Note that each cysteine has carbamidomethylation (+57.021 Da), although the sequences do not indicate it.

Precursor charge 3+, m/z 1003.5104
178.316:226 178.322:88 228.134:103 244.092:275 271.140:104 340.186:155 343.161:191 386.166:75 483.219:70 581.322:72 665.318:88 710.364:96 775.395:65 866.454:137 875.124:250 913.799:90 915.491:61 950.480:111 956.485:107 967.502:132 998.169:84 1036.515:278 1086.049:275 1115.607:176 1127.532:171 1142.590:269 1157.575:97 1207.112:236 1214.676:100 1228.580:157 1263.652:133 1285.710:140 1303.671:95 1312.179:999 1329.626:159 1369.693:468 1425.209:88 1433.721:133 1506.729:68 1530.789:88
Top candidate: [+43.0058]-VQDPLEIVGLRDTTVTTCTGVEMFRK
Estimated confidence: 85%
Could also be: -
Modified residues: carbamylation on the N-terminus; Theoretical neutral mass: 3007.5107 Da; Share of listed intensity explained: 75%; Bond coverage: 15 of 25; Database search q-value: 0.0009; Neutral mass: 3007.509 Da; Order not shown by the fragments: G9-V15, G20-V21, M23-K26
Assignments:
  244.092 internal-QD
  271.140 b2
  340.186 internal-PLE
  386.166 b3
  483.219 b4
  581.322 y4
  665.318 y11^2+
  710.364 y5
  866.454 y7
  875.124 y23^3+
  950.480 y8-NH3
  967.502 y8
  1036.515 y18^2+
  1086.049 y19^2+
  1127.532 y9
  1142.590 y20^2+
  1207.112 y21^2+
  1228.580 y10
  1263.652 y22^2+
  1303.671 y23-NH3^2+
  1312.179 y23^2+
  1329.626 y11
  1369.693 y24^2+
  1425.209 y25-NH3^2+
  1433.721 y25^2+

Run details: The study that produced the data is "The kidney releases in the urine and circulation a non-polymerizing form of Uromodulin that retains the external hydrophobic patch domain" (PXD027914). Sample details: organism: Homo sapiens; method: Orbitrap Fusion Lumos, trypsin digest, EThcD. The proteins underwent trypsin digestion. The data were collected using HCD fragmentation.